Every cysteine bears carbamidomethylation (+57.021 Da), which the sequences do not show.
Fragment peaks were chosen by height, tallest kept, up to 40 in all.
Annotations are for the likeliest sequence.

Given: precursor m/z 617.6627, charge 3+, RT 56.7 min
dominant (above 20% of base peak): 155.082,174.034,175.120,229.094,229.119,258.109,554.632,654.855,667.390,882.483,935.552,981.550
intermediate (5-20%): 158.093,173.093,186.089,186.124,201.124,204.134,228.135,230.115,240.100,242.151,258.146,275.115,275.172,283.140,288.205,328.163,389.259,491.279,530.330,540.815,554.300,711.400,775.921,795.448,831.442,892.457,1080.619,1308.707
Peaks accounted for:
mz,ion
288.205,y2 +RL
530.330,y4 +EL
667.390,y5 +H
795.448,y6 +Q
882.483,y7 +S
981.550,y8 +V
491.279,y8++
1080.619,y9 +V
540.815,y9++
1308.707,y11 +NN
654.855,y11++
711.400,y12++ +I
775.921,y13++ +E
173.093,b2 +AT
831.442,y14-NH3++
155.082,b2-H2O
283.140,b3-H2O
228.135,int. IN
229.094,int. NN
230.115,int. TQ
240.100,int. QE-H2O
258.109,int. QE
328.163,int. NNV
Likeliest peptide: ATQEINNVVSQHELRL
Confidence: firm
PTMs: none | Formula: C78H131N25O27 | Calculated monoisotopic mass: 1849.9646 Da | Share of listed intensity explained: 65% | Taxon: Chlamydomonas reinhardtii | Specificity: one end was not made by the enzyme | Residues whose order the peaks leave open: A1-T2, E13-L14, R15-L16

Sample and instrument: The sample derives from Chlamydomonas reinhardtii. Cleavage enzyme: trypsin. The measurements were made on Orbitrap Exploris 480.